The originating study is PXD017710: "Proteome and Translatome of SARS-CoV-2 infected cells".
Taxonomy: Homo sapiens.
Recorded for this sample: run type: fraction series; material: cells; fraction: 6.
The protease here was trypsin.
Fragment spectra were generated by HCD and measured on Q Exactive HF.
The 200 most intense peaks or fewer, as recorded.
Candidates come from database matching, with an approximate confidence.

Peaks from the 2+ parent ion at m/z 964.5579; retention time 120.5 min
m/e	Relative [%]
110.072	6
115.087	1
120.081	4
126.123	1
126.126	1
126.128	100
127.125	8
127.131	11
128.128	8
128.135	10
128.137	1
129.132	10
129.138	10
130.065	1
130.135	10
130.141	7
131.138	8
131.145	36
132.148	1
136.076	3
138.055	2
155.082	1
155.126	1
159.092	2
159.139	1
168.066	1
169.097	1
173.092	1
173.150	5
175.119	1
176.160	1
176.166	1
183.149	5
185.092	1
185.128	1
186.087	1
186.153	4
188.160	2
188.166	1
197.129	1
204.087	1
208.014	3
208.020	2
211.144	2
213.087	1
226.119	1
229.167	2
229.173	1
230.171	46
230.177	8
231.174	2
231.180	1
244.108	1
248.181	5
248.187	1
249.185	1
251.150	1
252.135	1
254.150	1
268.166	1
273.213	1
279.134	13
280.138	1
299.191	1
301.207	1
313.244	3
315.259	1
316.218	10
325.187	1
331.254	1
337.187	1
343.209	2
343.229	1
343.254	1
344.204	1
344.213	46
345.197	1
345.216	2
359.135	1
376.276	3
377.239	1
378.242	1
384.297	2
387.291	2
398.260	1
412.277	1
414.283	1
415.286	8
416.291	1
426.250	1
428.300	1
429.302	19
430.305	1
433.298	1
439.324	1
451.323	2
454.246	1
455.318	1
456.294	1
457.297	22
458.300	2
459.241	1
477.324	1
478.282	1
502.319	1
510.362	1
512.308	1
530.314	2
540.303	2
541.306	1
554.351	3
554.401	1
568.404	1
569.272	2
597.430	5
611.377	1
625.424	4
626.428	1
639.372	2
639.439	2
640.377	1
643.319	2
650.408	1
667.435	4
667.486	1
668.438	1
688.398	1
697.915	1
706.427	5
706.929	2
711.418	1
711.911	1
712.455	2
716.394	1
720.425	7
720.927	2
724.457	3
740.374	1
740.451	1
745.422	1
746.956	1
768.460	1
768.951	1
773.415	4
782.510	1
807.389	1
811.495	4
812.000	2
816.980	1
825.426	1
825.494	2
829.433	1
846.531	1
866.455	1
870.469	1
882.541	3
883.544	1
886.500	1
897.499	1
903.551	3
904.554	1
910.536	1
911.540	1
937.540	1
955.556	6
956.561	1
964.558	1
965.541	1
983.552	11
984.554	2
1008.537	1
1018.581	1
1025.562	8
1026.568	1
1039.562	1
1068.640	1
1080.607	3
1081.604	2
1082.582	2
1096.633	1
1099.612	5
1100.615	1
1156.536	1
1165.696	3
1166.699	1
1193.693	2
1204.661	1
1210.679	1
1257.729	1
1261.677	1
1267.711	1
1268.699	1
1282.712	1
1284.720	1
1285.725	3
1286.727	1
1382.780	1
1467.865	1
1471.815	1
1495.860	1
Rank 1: [+229.1629]-NLPLGWDGK[+229.1629]PIPY
Chance of being right: 0.99
Not ruled out: none found
Mods: a TMT 6/10/11-plex tag on the N-terminus and a TMT 6/10/11-plex tag on K9; Theoretical neutral mass: 1927.0973 Da; Error: +2.0 ppm; Intensity explained: 73%; Bond coverage: 11 of 12; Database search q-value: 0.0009; Taxon: Homo sapiens; Neutral mass: 1927.101 Da
Interpreted peaks:
  279.134 y_2
  846.531 y_5
  903.551 y_6
  1018.581 y_7
  1204.661 y_8
  1261.677 y_9
  1471.815 y_11
  344.213 b_1
  457.297 b_2
  554.351 b_3
  667.435 b_4
  724.457 b_5
  910.536 b_6
  1025.562 b_7
  1082.582 b_8
  720.425 b_9^2
  768.951 b_10^2
  825.494 b_11^2
  650.408 b_4-NH3
  1008.537 b_7-NH3
  711.418 b_9-H2O^2
  711.911 b_9-NH3^2
  816.980 b_11-NH3^2
  316.218 a_1
  429.302 a_2
  639.439 a_4
  882.541 a_6
  955.556 precursor-H2O^2
  964.558 precursor^2
  183.149 int. LP-CO
  211.144 int. LP
  244.108 int. GW
  268.166 int. PLG
  359.135 int. GWD
  387.291 int. GK[+229.1629]-CO
  415.286 int. GK[+229.1629]
  454.246 int. PLGW
  455.318 int. K[+229.1629]P
  530.314 int. DGK[+229.1629]
  568.404 int. K[+229.1629]PI
  569.272 int. PLGWD
  625.424 int. GK[+229.1629]PI
  716.394 int. WDGK[+229.1629]
  136.076 imm(Y)
  159.092 imm(W)
  230.171 whole tag
  126.123 tag reporter
  126.126 tag reporter
  126.128 tag reporter
  127.125 tag reporter
  127.131 tag reporter
  128.128 tag reporter
  128.135 tag reporter
  128.137 tag reporter
  129.132 tag reporter
  129.138 tag reporter
  130.135 tag reporter
  130.141 tag reporter
  131.138 tag reporter
  131.145 tag reporter
  132.148 tag reporter+i
  231.174 whole tag+i
  280.138 y_2+i
  345.216 b_1+i
  416.291 int. GK[+229.1629]+i
  430.305 a_2+i
  458.300 b_2+i
  626.428 int. GK[+229.1629]PI+i
  668.438 b_4+i
  720.927 b_9^2+i
  883.544 a_6+i
  904.554 y_6+i
  911.540 b_6+i
  1026.568 b_7+i